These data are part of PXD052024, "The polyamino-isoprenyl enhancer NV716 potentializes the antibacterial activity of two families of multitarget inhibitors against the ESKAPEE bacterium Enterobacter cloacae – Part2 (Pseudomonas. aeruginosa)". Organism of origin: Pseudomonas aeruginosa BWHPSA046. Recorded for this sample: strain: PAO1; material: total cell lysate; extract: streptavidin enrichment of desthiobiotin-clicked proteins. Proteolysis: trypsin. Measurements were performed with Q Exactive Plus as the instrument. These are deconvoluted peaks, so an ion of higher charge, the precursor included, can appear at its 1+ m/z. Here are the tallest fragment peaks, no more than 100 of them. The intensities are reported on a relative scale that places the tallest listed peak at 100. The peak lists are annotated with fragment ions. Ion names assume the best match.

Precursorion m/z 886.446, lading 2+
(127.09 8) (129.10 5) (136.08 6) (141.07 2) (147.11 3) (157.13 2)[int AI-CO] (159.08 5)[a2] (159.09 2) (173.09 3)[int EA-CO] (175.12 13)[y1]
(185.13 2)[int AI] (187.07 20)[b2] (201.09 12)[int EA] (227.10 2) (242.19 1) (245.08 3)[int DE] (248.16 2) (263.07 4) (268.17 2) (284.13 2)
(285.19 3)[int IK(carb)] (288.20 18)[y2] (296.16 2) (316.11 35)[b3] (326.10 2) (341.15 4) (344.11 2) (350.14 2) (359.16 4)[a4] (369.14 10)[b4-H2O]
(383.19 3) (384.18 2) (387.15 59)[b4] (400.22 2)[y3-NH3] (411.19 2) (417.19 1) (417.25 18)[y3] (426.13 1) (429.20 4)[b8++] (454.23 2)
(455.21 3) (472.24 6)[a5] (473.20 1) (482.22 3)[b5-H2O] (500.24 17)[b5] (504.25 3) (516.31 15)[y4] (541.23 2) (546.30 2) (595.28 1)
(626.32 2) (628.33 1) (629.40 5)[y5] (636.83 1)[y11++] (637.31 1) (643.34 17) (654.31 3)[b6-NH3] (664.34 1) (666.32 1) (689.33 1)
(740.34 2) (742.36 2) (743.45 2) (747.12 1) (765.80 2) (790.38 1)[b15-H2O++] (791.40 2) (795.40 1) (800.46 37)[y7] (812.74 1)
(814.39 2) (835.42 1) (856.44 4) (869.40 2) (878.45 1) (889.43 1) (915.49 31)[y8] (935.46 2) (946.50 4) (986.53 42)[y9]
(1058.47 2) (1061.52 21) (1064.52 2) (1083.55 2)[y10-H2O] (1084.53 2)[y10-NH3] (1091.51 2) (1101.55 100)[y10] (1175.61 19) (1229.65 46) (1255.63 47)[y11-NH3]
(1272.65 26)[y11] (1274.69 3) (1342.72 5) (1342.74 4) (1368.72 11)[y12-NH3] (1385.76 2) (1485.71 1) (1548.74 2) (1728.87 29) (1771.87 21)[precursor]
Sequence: ADEAIK(carb)DADGNIVELR 90%
Bond coverage: 13 of 15 | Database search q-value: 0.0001 | Species: Pseudomonas aeruginosa | Order not shown by the fragments: A1-D2, G10-N11